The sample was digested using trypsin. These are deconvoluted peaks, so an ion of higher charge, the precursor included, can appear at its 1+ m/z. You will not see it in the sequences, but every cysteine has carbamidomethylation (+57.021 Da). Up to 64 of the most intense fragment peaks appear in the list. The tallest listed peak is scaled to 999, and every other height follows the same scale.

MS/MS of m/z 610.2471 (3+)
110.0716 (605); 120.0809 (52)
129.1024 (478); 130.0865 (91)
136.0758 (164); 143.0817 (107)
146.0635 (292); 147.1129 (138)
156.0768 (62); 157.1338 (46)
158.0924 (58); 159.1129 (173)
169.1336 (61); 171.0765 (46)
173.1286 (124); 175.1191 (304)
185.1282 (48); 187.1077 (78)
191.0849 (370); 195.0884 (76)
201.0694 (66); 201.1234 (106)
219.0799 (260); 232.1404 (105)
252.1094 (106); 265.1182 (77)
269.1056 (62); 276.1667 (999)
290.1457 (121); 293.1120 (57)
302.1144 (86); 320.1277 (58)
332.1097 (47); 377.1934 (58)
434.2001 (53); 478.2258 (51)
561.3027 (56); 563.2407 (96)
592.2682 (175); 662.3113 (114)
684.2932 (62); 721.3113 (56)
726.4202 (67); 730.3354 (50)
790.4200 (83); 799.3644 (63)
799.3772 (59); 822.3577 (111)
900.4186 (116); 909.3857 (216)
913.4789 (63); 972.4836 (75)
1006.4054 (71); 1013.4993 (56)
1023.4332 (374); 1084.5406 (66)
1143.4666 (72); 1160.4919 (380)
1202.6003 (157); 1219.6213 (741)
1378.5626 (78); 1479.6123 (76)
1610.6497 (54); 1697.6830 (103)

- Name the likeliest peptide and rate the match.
  MSMTSMHNSTENSDTR 99%

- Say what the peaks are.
  110.07 imm H; 158.09 y1-NH3; 175.12 y1; 191.08 a2; 201.07 b2-H2O; 219.08 b2; 252.11 internal HN; 269.11 internal MH; 276.17 y2; 302.11 internal SMT-H2O; 320.13 internal SMT; 332.11 b3-H2O; 478.23 y4; 592.27 y5; 721.31 y6; 822.36 y7; 909.39 y8; 1006.41 y9-NH3; 1023.43 y9; 1143.47 y10-NH3; 1160.49 y10; 1378.56 y12; 1479.61 y13; 1610.65 y14; 1697.68 y15

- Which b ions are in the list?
  b2.

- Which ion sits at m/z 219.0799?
  m/z 219.0799: b2, the first 2 residues (MS), charge 1+.